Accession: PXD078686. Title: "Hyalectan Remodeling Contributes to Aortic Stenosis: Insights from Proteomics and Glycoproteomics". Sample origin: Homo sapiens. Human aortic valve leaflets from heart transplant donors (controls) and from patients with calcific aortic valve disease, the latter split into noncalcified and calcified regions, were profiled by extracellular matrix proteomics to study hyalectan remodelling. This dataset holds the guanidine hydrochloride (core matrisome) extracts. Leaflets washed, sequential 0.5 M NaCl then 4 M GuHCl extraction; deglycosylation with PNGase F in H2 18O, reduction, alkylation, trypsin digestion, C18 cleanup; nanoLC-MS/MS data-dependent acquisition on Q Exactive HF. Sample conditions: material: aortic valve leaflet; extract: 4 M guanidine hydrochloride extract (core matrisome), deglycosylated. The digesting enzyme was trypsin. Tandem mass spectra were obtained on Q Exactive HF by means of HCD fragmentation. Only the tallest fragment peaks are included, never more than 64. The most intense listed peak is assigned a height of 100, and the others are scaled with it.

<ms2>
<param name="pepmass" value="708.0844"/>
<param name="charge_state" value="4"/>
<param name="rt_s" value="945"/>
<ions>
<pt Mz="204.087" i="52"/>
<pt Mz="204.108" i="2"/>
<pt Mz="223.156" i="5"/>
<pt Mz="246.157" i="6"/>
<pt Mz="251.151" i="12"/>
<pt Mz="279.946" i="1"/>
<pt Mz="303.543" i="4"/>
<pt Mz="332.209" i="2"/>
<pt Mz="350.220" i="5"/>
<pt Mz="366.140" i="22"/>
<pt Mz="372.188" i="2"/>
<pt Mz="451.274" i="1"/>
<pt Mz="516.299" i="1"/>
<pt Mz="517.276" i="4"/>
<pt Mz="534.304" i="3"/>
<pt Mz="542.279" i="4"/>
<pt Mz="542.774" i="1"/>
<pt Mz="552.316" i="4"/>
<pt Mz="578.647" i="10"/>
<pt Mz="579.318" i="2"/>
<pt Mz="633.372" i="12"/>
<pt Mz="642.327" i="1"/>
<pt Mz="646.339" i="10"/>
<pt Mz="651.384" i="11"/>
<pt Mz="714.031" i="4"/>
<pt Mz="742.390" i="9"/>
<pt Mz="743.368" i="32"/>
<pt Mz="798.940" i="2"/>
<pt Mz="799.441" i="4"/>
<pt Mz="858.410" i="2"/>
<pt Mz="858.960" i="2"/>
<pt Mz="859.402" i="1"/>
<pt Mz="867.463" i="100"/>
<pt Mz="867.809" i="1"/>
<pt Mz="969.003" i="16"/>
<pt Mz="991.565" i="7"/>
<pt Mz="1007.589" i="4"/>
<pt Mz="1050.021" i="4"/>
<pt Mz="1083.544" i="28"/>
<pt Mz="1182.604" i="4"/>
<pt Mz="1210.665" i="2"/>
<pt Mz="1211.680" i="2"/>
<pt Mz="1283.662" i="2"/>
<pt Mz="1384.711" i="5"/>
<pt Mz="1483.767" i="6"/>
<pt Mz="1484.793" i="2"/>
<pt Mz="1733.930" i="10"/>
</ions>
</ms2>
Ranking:
1) HLVTTVPKDPEAAEAR plus O-linked sugar of composition HexNAc3Hex3 (+1095.397 Da), site not determined	90%
Precursor neutral mass: 2828.308 Da
Ion assignments: 204.087 is HexNAc oxonium, 223.156 is a(2), 246.157 is y(2), 251.151 is b(2), 332.209 is b(3)-H2O, 350.220 is b(3), 366.140 is HexHexNAc oxonium, 372.188 is y(7)²⁺, 451.274 is b(4), 517.276 is y(5), 534.304 is b(5)-H2O, 542.279 is y(10)²⁺, 552.316 is b(5), 578.647 is Y0³⁺, 633.372 is b(6)-H2O, 642.327 is y(12)²⁺, 646.339 is Y1³⁺, 651.384 is b(6), 742.390 is y(14)²⁺, 743.368 is y(7), 798.940 is y(15)²⁺, 858.410 is y(8), 867.463 is Y0²⁺, 969.003 is Y1²⁺, 991.565 is b(9), 1083.544 is y(10), 1182.604 is y(11), 1283.662 is y(12), 1384.711 is y(13), 1483.767 is y(14), 1733.930 is Y0